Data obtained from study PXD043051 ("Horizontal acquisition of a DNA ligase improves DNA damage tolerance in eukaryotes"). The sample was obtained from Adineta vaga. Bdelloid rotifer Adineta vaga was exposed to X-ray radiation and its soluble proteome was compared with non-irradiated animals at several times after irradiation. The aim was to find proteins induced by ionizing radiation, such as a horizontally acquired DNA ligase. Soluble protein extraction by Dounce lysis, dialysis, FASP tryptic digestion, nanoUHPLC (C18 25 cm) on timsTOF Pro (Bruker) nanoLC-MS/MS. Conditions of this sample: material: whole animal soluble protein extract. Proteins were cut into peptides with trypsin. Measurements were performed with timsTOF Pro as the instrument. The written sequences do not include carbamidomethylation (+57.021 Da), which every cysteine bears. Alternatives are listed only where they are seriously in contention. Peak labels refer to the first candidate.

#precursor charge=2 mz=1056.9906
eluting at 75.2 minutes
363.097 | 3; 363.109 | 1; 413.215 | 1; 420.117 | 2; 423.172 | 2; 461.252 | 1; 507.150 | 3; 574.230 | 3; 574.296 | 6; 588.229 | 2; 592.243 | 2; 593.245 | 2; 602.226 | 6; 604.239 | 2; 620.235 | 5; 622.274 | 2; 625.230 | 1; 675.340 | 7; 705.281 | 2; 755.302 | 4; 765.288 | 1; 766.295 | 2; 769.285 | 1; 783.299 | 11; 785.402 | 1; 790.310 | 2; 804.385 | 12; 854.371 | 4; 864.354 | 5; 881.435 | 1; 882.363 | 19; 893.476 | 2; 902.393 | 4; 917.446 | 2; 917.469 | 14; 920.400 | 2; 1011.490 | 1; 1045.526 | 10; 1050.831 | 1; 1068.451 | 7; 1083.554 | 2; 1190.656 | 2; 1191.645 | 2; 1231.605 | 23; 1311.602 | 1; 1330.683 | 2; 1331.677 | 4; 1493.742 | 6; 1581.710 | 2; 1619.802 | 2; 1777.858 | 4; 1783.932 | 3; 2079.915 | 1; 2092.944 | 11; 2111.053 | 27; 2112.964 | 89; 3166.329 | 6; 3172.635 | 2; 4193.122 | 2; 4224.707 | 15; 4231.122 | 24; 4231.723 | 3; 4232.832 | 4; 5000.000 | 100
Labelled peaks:
y5 574.296
y6 675.340
y7 804.385
y8 917.469
y9 1045.526
y10 1231.605
y11 1330.683
y12 1493.742
b3 363.097
b4 420.117
b5 507.150
b6 620.235
b7 783.299
b8 882.363
b9 1068.451
b6-H2O 602.226
b7-H2O 765.288
b8-H2O 864.354
a6 592.243
a7 755.302
a8 854.371
p 2112.964
Top hit: CSDGSLYVWQIETGNLDR
Assignment confidence: almost certain
Modified residues: only the fixed ones; Molecular formula: C90H137N25O32S; Precursor error: +4.0 ppm; Bonds covered: 11 of 17; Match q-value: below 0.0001; Observed mass: 2111.967 Da; Residues whose order the peaks leave open: C1-D3, G14-R18